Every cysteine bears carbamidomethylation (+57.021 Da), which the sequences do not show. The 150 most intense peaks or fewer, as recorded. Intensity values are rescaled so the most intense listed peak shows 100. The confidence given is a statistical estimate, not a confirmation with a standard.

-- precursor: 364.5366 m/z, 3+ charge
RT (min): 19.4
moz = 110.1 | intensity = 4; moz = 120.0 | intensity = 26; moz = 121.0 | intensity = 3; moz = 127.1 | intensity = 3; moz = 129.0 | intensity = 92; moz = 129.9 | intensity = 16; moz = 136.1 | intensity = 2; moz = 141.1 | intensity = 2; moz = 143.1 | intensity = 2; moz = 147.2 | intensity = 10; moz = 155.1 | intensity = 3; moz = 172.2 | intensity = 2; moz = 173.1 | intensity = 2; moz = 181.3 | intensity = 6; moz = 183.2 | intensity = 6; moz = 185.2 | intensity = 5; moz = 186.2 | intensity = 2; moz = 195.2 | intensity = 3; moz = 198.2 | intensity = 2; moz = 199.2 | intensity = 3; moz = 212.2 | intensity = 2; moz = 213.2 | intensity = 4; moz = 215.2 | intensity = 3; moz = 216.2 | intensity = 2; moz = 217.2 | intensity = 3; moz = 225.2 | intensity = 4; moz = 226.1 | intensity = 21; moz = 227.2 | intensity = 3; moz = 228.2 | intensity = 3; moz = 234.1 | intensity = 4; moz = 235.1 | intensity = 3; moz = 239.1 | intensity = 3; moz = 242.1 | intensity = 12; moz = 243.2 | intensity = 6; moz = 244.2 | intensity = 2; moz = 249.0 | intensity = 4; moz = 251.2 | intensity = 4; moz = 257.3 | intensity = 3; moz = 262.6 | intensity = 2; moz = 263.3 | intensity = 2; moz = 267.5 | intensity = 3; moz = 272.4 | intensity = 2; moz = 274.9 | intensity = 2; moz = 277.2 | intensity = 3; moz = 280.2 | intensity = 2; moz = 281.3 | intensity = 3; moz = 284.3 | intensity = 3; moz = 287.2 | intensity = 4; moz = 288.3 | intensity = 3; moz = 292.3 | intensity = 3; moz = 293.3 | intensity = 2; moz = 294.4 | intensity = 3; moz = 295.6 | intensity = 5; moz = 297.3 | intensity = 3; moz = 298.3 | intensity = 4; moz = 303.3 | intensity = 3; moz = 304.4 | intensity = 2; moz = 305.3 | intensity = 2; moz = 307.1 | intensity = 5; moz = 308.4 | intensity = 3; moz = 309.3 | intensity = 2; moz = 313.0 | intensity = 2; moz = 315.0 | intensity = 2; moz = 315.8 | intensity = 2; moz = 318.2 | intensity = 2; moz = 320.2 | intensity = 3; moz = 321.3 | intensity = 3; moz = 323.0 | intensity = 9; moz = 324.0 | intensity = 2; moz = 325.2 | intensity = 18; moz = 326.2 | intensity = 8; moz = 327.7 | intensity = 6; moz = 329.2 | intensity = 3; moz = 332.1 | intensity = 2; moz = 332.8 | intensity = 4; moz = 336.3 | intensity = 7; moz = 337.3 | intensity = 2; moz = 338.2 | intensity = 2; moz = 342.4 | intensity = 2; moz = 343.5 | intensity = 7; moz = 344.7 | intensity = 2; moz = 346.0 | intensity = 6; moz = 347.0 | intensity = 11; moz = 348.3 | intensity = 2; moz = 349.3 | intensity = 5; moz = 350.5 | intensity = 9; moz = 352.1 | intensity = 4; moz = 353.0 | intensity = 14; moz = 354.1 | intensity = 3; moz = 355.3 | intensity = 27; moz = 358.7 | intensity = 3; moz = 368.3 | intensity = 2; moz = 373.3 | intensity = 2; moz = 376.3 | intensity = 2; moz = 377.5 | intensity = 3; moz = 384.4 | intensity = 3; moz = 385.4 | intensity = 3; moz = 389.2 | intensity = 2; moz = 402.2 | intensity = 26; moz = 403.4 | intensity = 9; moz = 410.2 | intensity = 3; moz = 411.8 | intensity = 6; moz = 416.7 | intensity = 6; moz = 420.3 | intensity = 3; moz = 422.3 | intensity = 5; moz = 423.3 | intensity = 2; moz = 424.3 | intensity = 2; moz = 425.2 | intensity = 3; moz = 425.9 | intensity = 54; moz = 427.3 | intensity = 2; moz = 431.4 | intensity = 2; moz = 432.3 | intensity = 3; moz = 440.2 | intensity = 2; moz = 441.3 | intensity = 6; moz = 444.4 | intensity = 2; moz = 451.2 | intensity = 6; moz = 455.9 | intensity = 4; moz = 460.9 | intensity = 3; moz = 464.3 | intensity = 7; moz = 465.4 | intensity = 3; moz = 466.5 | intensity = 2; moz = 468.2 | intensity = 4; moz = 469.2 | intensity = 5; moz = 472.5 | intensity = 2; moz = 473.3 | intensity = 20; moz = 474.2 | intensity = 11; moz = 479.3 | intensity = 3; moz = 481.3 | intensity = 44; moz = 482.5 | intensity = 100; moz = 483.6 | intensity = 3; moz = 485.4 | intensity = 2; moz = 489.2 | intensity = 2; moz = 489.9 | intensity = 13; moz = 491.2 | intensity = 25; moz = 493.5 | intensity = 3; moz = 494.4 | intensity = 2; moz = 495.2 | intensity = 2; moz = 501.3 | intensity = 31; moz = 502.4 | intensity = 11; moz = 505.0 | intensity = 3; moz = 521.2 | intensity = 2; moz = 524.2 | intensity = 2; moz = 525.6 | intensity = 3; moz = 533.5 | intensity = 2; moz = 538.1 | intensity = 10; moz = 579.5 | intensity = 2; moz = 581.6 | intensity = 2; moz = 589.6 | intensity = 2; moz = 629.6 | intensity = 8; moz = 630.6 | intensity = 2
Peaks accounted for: none made
Rank 1: no reliable match

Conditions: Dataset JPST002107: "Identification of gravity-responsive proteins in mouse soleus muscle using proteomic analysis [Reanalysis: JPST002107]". The sample comes from Mus musculus. The sample: strain: C57BL/6J; material: soleus muscle; treatment: spaceflight. Enzymatic digestion was performed using trypsin. Instrument of acquisition: LTQ Orbitrap Elite. Expect fragment mass errors of up to 0.5 m/z.